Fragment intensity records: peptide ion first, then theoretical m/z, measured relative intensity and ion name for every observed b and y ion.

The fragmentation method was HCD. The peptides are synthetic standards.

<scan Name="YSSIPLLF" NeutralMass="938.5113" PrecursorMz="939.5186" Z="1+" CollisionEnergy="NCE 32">
<mz_array>166.086 251.103 279.170 338.135 392.254 489.307 548.271 661.356</mz_array>
<intensity_array>0.07 0.13 0.83 0.15 0.12 1.00 0.10 0.11</intensity_array>
<ion>"y1" "b2" "y2" "b3" "y3" "y4" "b5" "b6"</ion>
</scan>

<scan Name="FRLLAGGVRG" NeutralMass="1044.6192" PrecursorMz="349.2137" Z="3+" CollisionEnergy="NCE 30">
<mz_array>166.108 194.619 209.134 223.130 232.140 258.648 304.177 331.209 388.230 417.261 445.252 449.783 516.289 530.345 601.382</mz_array>
<intensity_array>0.01 0.05 0.02 0.02 0.09 0.01 0.41 0.13 0.27 0.40 1.00 0.03 0.39 0.40 0.05</intensity_array>
<ion>"y3++" "y4++" "b3++" "y5++" "y2" "y6++" "b2" "y3" "y4" "b3" "y5" "y9++" "y6" "b4" "b5"</ion>
</scan>

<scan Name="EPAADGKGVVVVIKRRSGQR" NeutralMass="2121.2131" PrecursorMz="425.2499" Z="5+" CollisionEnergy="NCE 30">
<mz_array>175.119 400.255 433.277 447.231 466.300 485.307 500.810 528.006 547.013 550.344 585.355 599.878 609.034 649.412 727.457</mz_array>
<intensity_array>0.05 0.11 0.28 0.03 0.08 1.00 0.04 0.10 0.41 0.06 0.45 0.06 0.10 0.08 0.13</intensity_array>
<ion>"y1" "y10+++" "y11+++" "y4" "y12+++" "y13+++" "y8++" "y14+++" "y15+++" "y9++" "y16+++" "y10++" "y17+++" "y11++" "y13++"</ion>
</scan>

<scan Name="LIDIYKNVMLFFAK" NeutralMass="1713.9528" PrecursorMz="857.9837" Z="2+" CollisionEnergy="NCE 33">
<mz_array>147.113 218.150 227.175 342.202 365.218 455.286 480.282 512.287 545.802 549.312 602.344 618.350 625.371 630.844 687.386 744.900 746.445 749.412 756.411 801.442 855.480 860.488 959.556 969.523 1090.597 1097.618 1203.681 1260.681 1350.749 1373.765 1488.792 1497.817</mz_array>
<intensity_array>0.18 0.28 0.23 1.00 0.27 0.13 0.02 0.23 0.02 0.06 0.03 0.06 0.12 0.10 0.07 0.24 0.02 0.07 0.17 0.12 0.11 0.05 0.10 0.37 0.11 0.33 0.11 0.38 0.07 0.05 0.19 0.01</intensity_array>
<ion>"y1" "y2" "b2" "b3" "y3" "b4" "b8++" "y4" "b9++" "y9++" "b10++" "b5" "y5" "y10++" "y11++" "y12++" "b6" "b12++" "y6" "y13++" "y7" "b7" "b8" "y8" "b9" "y9" "b10" "y10" "b11" "y11" "y12" "b12"</ion>
</scan>

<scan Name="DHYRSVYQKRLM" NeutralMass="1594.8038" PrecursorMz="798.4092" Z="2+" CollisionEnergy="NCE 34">
<mz_array>253.093 416.156 419.243 547.338 572.258 589.291 590.835 667.342 672.366 723.884 740.896 758.358 838.460 921.421 937.529 1024.561 1049.480</mz_array>
<intensity_array>0.11 0.03 0.02 0.01 0.02 0.01 0.01 0.09 0.04 0.04 1.00 0.01 0.03 0.02 0.01 0.05 0.02</intensity_array>
<ion>"b2" "b3" "y3" "y4" "b4" "b9++" "y9++" "b10++" "y10++" "b11++" "y11++" "b6" "y6" "b7" "y7" "y8" "b8"</ion>
</scan>

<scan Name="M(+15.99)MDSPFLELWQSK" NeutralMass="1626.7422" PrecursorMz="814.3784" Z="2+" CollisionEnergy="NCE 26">
<mz_array>147.113 234.145 279.083 362.203 394.110 481.142 548.283 574.311 661.367 790.409 903.493 1050.562 1147.615 1234.647 1349.674</mz_array>
<intensity_array>0.15 0.31 0.57 0.21 0.40 0.61 0.42 0.25 0.24 0.36 0.22 0.15 1.00 0.37 0.53</intensity_array>
<ion>"y1" "y2" "b2" "y3" "b3" "b4" "y4" "y9++" "y5" "y6" "y7" "y8" "y9" "y10" "y11"</ion>
</scan>

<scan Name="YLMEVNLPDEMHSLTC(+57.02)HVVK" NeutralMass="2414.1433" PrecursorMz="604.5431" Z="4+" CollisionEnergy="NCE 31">
<mz_array>147.113 173.128 246.181 277.155 345.250 408.195 482.309 518.246 537.238 540.785 555.941 636.306 642.339 670.826 728.340 743.387 750.349 776.866 833.408 856.471 863.433 890.429 939.964 943.503 1004.485 1080.562 1211.602 1552.725</mz_array>
<intensity_array>0.08 0.02 0.10 0.22 0.03 0.05 0.02 0.20 0.14 0.07 0.02 0.08 0.05 0.07 0.15 0.09 0.10 1.00 0.08 0.05 0.01 0.07 0.05 0.14 0.01 0.07 0.02 0.02</intensity_array>
<ion>"y1" "y3++" "y2" "b2" "y3" "b3" "y4" "y13+++" "b4" "y9++" "y14+++" "b5" "y5" "y11++" "y12++" "y6" "b6" "y13++" "y14++" "y7" "b7" "y15++" "y16++" "y8" "y17++" "y9" "y10" "y13"</ion>
</scan>

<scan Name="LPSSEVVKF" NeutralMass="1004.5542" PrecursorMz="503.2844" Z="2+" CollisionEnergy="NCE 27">
<mz_array>166.086 211.144 294.181 298.176 393.250 446.742 492.318 514.251 613.319 621.361 708.393 712.388 795.425 840.483 892.477</mz_array>
<intensity_array>0.08 0.09 0.10 0.02 0.03 1.00 0.02 0.02 0.06 0.02 0.06 0.09 0.28 0.02 0.24</intensity_array>
<ion>"y1" "b2" "y2" "b3" "y3" "y8++" "y4" "b5" "b6" "y5" "y6" "b7" "y7" "b8" "y8"</ion>
</scan>